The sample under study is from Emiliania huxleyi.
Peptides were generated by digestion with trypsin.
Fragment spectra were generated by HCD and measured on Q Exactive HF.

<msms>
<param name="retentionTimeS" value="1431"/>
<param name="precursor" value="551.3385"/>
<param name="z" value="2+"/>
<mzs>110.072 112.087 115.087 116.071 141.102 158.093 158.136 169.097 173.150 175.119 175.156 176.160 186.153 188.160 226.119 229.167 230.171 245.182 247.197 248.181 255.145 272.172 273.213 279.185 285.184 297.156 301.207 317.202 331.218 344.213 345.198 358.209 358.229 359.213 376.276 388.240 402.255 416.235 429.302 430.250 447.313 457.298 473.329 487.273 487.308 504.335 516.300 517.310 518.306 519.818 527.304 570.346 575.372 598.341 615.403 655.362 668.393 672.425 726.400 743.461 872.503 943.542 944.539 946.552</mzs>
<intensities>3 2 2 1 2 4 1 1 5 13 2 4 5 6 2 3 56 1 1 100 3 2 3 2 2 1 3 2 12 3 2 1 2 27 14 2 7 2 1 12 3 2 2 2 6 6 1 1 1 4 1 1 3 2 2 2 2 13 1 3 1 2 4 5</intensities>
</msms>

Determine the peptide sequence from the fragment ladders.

From precursor m/z 551.3385 and charge 2+, the neutral mass comes to 1100.662 Da.

y ladder, starting at 19.018 for water plus a proton, read from the C-terminus:
y1 376.276: +357.258 = K(+229.16)
y2 447.313: +71.037 = A
y3 504.335: +57.022 = G
y4 575.372: +71.037 = A
y5 672.425: +97.053 = P
y6 743.461: +71.036 = A
Whole peptide (MH+) minus the last y ion: 358.21 = E with the terminal +229.16

b series | from N-terminus | start H+ (1.007):
b1 359.213: +358.206 = E with the terminal +229.16
b2 430.250: +71.037 = A
b3 527.304: +97.054 = P
b4 598.341: +71.037 = A
b5 655.362: +57.021 = G
b6 726.400: +71.038 = A
From the last b ion up to MH+ less water: 357.26 = K(+229.16)

The matching sequence is (+229.16)-EAPAGAK(+229.16), which has a calculated mass of 1100.660 Da.

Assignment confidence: 0.99
Labelled peaks: 376.276: y1 | 447.313: y2 | 504.335: y3 | 575.372: y4 | 672.425: y5 | 743.461: y6 | 359.213: b1 | 430.250: b2 | 527.304: b3 | 598.341: b4 | 655.362: b5 | 726.400: b6 | 429.302: y2-H2O | 487.308: y3-NH3 | 331.218: a1 | 402.255: a2 | 570.346: a4 | 226.119: int. PAG | 297.156: int. APAG | 230.171: whole tag